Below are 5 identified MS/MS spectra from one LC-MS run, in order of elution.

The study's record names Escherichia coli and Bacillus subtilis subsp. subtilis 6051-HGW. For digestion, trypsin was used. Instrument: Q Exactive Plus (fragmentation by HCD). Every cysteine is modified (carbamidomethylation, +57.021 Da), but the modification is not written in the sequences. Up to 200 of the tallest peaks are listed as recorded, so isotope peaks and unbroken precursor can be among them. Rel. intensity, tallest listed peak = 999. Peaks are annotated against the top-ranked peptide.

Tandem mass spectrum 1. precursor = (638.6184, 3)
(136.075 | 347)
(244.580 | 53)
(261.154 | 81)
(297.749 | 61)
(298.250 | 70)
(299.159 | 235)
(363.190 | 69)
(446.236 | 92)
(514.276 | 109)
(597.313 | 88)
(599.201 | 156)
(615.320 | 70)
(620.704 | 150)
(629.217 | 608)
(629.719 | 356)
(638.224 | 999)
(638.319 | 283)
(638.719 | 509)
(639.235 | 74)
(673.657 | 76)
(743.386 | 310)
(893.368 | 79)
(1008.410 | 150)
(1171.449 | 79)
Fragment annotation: 261.154 (y2 +NK), 446.236 (y4 +GQ), 893.368 (y8), 1008.410 (y9 +D), 1171.449 (y10 +Y), 514.276 (b6), 615.320 (b7 +T), 743.386 (b8 +Q), 597.313 (b7-H2O), 299.159 (b7-H2O 2+), 363.190 (b8-H2O 2+), 136.075 (immonium Y)
Rank 1: TRGAAGTQYDDSNMGQNK
Assignment confidence: 0.90
Also possible: -
Calculated monoisotopic mass: 1912.8334 Da; Explained intensity: 33%; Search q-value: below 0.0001; Residues whose order the peaks leave open: T1-G6, D11-M14, G15-Q16, N17-K18

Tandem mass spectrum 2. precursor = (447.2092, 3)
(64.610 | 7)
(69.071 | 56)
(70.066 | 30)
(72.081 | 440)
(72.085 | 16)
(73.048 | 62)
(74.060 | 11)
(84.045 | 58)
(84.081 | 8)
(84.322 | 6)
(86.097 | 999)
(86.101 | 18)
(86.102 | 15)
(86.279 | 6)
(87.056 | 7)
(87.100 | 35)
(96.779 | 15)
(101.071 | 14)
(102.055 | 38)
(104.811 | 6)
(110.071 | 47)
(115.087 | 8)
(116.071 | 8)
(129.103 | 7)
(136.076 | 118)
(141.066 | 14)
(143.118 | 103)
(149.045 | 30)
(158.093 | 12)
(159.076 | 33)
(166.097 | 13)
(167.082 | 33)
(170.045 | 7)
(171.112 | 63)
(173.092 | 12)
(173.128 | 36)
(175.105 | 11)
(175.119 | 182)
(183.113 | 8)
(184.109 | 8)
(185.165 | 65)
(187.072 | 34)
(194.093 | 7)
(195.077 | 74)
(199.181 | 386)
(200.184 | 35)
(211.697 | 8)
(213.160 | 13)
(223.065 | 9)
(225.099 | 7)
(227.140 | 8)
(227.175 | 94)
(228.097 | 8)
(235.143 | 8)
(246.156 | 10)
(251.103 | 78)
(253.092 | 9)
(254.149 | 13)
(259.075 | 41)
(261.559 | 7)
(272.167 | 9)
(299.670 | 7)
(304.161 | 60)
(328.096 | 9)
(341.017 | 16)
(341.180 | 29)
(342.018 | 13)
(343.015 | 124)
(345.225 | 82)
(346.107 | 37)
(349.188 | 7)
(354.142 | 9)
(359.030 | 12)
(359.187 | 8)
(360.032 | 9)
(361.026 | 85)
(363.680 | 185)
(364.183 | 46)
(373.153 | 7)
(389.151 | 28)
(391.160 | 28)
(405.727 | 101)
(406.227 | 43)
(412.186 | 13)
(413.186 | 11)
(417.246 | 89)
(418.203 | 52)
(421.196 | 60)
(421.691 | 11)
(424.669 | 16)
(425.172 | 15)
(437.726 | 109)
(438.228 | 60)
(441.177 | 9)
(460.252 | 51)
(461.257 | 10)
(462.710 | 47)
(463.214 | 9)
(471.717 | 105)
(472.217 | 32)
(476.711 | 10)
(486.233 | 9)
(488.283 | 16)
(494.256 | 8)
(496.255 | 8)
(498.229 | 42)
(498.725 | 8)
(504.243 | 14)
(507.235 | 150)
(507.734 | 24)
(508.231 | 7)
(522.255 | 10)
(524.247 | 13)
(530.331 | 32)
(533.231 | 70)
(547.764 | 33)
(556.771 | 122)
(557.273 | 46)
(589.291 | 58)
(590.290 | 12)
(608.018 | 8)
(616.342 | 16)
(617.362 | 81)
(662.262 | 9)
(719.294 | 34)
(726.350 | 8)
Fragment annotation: 175.119 (y1 +R), 304.161 (y2 +E), 418.203 (y3 +N), 533.231 (y4 +D), 719.294 (y6 +GE), 522.255 (b5), 158.093 (y1-NH3), 183.113 (b2-H2O), 254.149 (b3-H2O), 341.180 (b4-H2O), 504.243 (b5-H2O), 173.128 (a2), 72.081 (immonium V), 84.045 (immonium E-H2O), 86.097 (immonium L/I), 87.056 (immonium N), 102.055 (immonium E), 136.076 (immonium Y)
Rank 1: LSASYVGEDNER
Assignment confidence: 0.90
Also possible: -
Calculated monoisotopic mass: 1338.6052 Da; Explained intensity: 36%; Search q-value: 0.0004; Residues whose order the peaks leave open: L1-Y5, G7-E8
Likely interfering peptide: IIVATDHEDVAR (3+, m/z 446.91): 227.175 (b2), 246.156 (y2), 345.225 (y3), 460.252 (y4), 589.291 (y5), 726.350 (y6)

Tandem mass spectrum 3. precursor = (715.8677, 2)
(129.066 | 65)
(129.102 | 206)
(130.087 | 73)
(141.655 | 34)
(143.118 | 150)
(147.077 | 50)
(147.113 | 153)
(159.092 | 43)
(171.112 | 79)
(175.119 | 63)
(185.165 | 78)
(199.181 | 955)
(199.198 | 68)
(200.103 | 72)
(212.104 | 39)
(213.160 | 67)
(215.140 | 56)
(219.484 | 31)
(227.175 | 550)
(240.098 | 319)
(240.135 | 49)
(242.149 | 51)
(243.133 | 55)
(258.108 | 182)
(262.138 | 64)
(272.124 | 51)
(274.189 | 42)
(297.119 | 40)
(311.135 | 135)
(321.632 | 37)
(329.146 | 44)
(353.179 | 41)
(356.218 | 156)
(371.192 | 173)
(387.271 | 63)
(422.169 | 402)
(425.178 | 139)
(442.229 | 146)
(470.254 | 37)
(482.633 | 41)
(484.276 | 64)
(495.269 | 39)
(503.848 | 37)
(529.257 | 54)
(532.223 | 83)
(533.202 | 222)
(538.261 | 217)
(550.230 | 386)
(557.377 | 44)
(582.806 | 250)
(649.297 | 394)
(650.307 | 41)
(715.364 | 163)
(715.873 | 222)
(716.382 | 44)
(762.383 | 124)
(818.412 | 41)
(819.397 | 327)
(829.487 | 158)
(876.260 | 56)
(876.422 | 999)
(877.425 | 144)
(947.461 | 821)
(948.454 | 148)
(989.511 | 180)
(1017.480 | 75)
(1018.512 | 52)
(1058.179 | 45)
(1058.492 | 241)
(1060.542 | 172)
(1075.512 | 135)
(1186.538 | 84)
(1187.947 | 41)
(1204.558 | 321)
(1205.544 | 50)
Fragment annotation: 147.113 (y1 +K), 262.138 (y2 +D), 422.169 (y3 +C), 550.230 (y4 +Q), 649.297 (y5 +V), 762.383 (y6 +L), 819.397 (y7 +G), 876.422 (y8 +G), 947.461 (y9 +A), 1075.512 (y10 +Q), 538.261 (y10 2+), 1204.558 (y11 +E), 227.175 (b2 +LL), 356.218 (b3 +E), 484.276 (b4 +Q), 129.102 (y1-H2O), 130.087 (y1-NH3), 532.223 (y4-H2O), 533.202 (y4-NH3), 1058.492 (y10-NH3), 529.257 (y10-H2O 2+), 1186.538 (y11-H2O), 199.181 (a2), 129.066 (int AG), 143.118 (int GL-CO), 171.112 (int GL), 185.165 (int LV-CO), 200.103 (int QA), 213.160 (int LV), 215.140 (int LE-CO), 240.098 (int EQ-H2O), 243.133 (int LE), 258.108 (int EQ), 311.135 (int EQA-H2O), 329.146 (int EQA), 353.179 (int LEQ-H2O), 371.192 (int LEQ), 442.229 (int LEQA), 877.425 (y8 13C)
Rank 1: LLEQAGGLVQCDK
Assignment confidence: 0.99
Also possible: -
Calculated monoisotopic mass: 1429.7235 Da; Explained intensity: 76%; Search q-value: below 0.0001; Residues whose order the peaks leave open: none

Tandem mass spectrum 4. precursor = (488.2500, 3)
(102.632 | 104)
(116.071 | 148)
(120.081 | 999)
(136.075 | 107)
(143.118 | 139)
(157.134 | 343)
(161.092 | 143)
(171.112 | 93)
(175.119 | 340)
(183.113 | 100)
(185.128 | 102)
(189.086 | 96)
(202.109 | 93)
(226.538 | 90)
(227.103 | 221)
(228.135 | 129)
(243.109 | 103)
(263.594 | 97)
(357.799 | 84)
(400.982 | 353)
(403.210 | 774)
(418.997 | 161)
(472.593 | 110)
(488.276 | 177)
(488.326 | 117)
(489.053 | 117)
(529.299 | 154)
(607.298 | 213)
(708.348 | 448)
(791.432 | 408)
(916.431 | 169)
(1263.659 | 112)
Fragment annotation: 175.119 (y1 +R), 403.210 (y3 +PM), 202.109 (y3 2+), 607.298 (y5 +GF), 708.348 (y6 +T), 189.086 (b2 +ST), 529.299 (b5 +LNL), 916.431 (y8-H2O), 161.092 (a2), 227.103 (int PE), 228.135 (int LN), 120.081 (immonium F)
Rank 1: STLNLPETGFPMR
Assignment confidence: 0.99
Also possible: -
Calculated monoisotopic mass: 1461.7286 Da; Explained intensity: 55%; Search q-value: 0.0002; Residues whose order the peaks leave open: S1-T2, L3-L5, P6-E7, G9-F10, P11-M12

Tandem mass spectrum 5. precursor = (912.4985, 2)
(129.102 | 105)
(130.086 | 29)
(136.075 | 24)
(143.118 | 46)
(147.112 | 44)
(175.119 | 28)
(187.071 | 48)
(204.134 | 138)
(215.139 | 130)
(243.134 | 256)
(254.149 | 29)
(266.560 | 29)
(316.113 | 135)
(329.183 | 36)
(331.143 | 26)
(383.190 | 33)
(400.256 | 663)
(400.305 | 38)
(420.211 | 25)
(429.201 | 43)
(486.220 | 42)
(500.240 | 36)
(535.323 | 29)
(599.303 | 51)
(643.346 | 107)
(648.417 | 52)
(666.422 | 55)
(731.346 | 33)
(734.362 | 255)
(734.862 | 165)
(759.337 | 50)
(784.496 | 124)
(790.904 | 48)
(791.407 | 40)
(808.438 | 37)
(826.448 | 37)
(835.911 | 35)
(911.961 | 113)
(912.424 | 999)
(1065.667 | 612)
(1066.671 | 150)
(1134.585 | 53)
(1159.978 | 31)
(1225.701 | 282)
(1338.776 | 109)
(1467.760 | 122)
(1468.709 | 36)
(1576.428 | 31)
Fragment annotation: 147.112 (y1 +K), 204.134 (y2 +G), 400.256 (y4 +PV), 784.496 (y8), 1065.667 (y11 +PAL), 1225.701 (y12 +C), 1338.776 (y13 +L), 486.220 (b5), 599.303 (b6 +L), 759.337 (b7 +C), 129.102 (y1-H2O), 130.086 (y1-NH3), 143.118 (a2), 187.071 (int GE), 215.139 (int LT), 243.134 (int EL), 254.149 (int PVG), 316.113 (int GEE), 429.201 (int GEEL), 1066.671 (y11 13C)
Rank 1: AVGEELCPALGLTIPVGK
Assignment confidence: 0.90
Also possible: -
Calculated monoisotopic mass: 1822.9863 Da; Explained intensity: 55%; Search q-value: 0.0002; Residues whose order the peaks leave open: A1-E5, P8-L10, G11-I14, P15-V16